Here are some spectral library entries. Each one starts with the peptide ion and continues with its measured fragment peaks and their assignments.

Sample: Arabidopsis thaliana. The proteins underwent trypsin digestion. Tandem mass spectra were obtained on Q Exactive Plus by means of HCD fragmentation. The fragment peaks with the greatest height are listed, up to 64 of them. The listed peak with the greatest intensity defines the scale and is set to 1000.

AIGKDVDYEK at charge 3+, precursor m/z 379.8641
101.07 ... 33
102.06 ... 60 (immonium E)
110.07 ... 108
112.09 ... 30
115.09 ... 31
119.05 ... 23
120.08 ... 211
127.09 ... 23
129.07 ... 30
129.10 ... 1000 (y1-H2O)
130.09 ... 191 (y1-NH3)
133.06 ... 21
136.08 ... 250 (immonium Y)
139.09 ... 38
141.07 ... 29
141.10 ... 56
143.12 ... 51
147.11 ... 217 (y1)
157.13 ... 528 (a2)
158.09 ... 36
159.08 ... 34
169.10 ... 56
173.13 ... 56
175.12 ... 206
183.11 ... 31
185.13 ... 52 (b2)
186.12 ... 132
187.11 ... 57
187.14 ... 23
189.09 ... 23
197.13 ... 30
201.12 ... 122
215.10 ... 50
215.14 ... 22
226.12 ... 22
234.14 ... 37
240.13 ... 60
244.16 ... 22
251.10 ... 70
258.14 ... 127 (y2-H2O)
265.12 ... 29
266.96 ... 79
276.15 ... 74 (y2)
279.10 ... 33
283.14 ... 39
288.20 ... 23
293.11 ... 25
301.15 ... 65 (int. GKD)
330.13 ... 120 (int. DVD)
389.21 ... 37
439.22 ... 101 (y3)
458.27 ... 36
463.23 ... 53
477.23 ... 38 (y8^2+)
515.25 ... 36
518.26 ... 98
530.30 ... 39
554.25 ... 99 (y4)
571.35 ... 23
610.29 ... 28
646.35 ... 27
653.31 ... 68 (y5)
688.36 ... 26
768.34 ... 168 (y6)
Estimated probability: 99%